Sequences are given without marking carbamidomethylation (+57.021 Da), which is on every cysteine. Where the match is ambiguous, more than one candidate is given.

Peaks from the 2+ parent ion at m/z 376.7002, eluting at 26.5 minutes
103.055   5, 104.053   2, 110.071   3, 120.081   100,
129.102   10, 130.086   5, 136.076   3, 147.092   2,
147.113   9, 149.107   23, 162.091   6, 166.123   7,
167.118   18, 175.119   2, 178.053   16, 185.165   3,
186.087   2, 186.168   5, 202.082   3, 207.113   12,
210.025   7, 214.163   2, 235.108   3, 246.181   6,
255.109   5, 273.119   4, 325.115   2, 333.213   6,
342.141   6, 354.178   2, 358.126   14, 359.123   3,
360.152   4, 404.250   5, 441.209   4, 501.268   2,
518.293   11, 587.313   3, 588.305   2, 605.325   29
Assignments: {"y1 +K": 147.113, "y2 +V": 246.181, "y3 +S": 333.213, "y4 +A": 404.250, "y5 +N": 518.293, "y6 +S": 605.325, "b2 +FS": 235.108, "y1-H2O": 129.102, "y1-NH3": 130.086, "y5-NH3": 501.268, "y6-H2O": 587.313, "y6-NH3": 588.305, "a2": 207.113, "internal NA": 186.087, "internal SN": 202.082, "internal SNA-H2O": 255.109, "internal SNA": 273.119, "internal SNAS": 360.152, "immonium F": 120.081}
Top hit: FSNASVK
Conf.: 0.99
Mods: none
From protein: Integrin alpha-E (ITGAE, P38570)
Residues: 780-786
Residues the ladder does not order: none

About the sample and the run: Protein cleavage by trypsin. Instrument = Q Exactive; fragmentation = HCD.